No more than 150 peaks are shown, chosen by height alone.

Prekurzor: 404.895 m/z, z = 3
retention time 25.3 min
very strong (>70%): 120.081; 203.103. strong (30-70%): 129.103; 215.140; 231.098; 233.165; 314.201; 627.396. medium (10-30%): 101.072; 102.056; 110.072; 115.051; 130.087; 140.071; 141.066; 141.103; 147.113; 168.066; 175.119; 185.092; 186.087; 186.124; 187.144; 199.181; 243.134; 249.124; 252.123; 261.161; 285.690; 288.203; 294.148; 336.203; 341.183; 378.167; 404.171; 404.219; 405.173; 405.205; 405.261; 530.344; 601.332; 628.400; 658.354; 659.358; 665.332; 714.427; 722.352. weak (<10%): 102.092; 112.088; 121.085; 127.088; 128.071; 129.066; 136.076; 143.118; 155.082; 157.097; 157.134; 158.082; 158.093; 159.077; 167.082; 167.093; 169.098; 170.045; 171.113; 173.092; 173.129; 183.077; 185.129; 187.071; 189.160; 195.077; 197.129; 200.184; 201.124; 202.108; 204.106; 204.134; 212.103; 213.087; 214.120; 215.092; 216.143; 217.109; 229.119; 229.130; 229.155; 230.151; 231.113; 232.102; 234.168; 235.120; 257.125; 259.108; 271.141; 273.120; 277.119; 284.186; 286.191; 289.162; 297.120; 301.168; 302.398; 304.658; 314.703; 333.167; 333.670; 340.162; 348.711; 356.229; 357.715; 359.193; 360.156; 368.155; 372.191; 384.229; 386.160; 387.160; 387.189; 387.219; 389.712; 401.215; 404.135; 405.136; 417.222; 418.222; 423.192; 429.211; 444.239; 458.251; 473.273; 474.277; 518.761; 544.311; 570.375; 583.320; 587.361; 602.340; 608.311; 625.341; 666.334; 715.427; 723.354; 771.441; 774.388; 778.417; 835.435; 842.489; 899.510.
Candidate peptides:
#1 LEAGGASPK[GG]LR (0.99)
Mods: a diglycine remnant of ubiquitin on K9
Theoretical neutral mass: 1211.6622 Da
Backbone bonds with an ion: 8 of 10
Residues whose order the peaks leave open: L1-E2, G5-A6
Peak assignments:
imm. E 102.06
imm. R-17 112.09
y1-17 158.09
y1 175.12
a2 215.14
a2 iso1 216.14
b2 243.13
y2 288.20
y4^2 314.20
y4^2 iso1 314.70
y5-18^2 348.71
y5^2 357.72
y6-18^2 384.23
y3 530.34
y4 627.40
y4 iso1 628.40
b8-18 665.33
b8-18 iso1 666.33
y5 714.43
y5 iso1 715.43
y7 842.49
y8 899.51

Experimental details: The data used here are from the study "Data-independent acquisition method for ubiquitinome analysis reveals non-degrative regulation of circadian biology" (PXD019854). The analysed material came from Homo sapiens. The sample: strain: U2OS; material: cells; treatment: MG132 (proteasome inhibitor); dose: 10 µM; time: 4 h; medium: DMEM with 10% fetal bovine serum; extract: diGly (K-ε-GG) antibody enrichment; fraction: pool P2. Peptides were generated by digestion with trypsin. Instrument: Q Exactive; fragmentation: HCD.